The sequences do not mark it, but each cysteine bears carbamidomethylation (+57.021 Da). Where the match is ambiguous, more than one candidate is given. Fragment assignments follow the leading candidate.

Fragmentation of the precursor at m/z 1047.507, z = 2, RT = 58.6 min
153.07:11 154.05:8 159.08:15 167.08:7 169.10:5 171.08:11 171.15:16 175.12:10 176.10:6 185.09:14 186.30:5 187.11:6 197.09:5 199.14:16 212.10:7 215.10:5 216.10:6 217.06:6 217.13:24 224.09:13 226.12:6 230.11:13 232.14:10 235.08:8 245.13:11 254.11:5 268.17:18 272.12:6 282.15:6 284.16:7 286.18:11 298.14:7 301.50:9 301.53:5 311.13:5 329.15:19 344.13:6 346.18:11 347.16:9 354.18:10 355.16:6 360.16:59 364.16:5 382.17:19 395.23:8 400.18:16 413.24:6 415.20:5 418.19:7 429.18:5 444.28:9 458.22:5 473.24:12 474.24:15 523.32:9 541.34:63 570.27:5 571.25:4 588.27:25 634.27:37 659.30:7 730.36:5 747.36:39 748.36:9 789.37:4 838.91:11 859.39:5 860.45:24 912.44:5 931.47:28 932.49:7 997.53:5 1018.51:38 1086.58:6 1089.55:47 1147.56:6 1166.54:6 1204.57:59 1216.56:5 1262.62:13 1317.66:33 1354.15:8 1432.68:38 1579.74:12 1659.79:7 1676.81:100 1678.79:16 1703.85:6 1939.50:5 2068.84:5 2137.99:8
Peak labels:
159.08,internal-TG
169.10,internal-AP
171.08,b2-H2O
175.12,y1
212.10,internal-TGA-H2O
217.13,internal-PF-CO
226.12,internal-GAP
230.11,internal-TGA
232.14,y2
245.13,internal-PF
272.12,b3-H2O
329.15,b4-H2O
346.18,y3
347.16,b4
360.16,internal-PFD
400.18,b5-H2O
418.19,b5
473.24,internal-PFDL
474.24,y4
588.27,internal-PFDLD
634.27,y5
659.30,internal-PFDLDA
747.36,y6
838.91,y15++
860.45,y7
931.47,y8
1018.51,y9
1089.55,y10
1204.57,y11
1216.56,b13-H2O
1317.66,y12
1432.68,y13
1579.74,y14
1659.79,y15-NH3
1676.81,y15
Proposed sequence: STTGAPFDLDASALLCQNGR (confident)
PTMs: only the fixed ones
Chemical formula: C87H140N26O32S
Theoretical neutral mass: 2092.9848 Da
Intensity explained: 61%
Bond coverage: 16 of 19
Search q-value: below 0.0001
Protein match: TerD family protein (OGH68_10695, A0ABY6I595)
Position in protein: 33-52

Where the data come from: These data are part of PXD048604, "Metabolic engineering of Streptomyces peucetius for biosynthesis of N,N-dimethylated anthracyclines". The biological material was derived from Streptomyces peucetius subsp. caesius. Peptides were generated by digestion with trypsin. How were the spectra acquired? On Q Exactive HF, using HCD.